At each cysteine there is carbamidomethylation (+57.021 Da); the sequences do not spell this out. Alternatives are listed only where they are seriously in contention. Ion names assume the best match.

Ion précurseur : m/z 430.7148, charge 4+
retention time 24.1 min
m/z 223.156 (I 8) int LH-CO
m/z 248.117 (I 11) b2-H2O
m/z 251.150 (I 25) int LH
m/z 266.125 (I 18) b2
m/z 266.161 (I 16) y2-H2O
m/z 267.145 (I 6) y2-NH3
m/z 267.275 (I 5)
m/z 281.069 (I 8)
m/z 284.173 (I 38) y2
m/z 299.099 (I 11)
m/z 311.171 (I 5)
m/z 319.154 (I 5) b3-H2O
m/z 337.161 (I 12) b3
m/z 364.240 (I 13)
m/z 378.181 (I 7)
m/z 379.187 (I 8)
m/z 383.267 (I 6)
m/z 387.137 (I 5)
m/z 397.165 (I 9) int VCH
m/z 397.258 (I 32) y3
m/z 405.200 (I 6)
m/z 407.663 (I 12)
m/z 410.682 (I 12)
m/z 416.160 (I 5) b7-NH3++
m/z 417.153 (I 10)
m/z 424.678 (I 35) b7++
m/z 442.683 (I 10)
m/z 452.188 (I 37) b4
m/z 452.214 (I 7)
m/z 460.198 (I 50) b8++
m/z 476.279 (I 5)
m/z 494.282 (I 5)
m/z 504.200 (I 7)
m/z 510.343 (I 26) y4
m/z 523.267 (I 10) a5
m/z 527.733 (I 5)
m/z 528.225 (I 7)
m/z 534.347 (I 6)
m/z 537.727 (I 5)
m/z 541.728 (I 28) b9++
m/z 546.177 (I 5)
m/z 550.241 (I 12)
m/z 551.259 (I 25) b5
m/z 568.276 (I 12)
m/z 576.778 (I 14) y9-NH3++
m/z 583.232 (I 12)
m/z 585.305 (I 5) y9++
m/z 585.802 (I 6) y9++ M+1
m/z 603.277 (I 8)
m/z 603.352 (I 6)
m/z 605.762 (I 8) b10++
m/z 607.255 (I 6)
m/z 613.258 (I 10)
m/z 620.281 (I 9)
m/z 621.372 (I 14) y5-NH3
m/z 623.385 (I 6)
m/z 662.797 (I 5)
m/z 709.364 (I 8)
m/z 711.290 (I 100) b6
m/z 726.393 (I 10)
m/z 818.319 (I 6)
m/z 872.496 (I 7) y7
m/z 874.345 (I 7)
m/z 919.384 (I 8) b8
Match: HQADVCHAYQILHK (0.99)
PTMs: only the fixed ones; Explained intensity: 66%; Cleavages seen: 11 of 13; Order not fixed by the main ion series: H1-Q2, H13-K14

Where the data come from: Sample source (organism): Adineta vaga. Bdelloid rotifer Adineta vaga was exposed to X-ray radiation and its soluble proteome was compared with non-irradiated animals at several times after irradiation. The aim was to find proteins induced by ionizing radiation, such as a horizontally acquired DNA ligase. Experimental condition: material: whole animal soluble protein extract. The digesting enzyme was trypsin. Acquired on timsTOF Pro.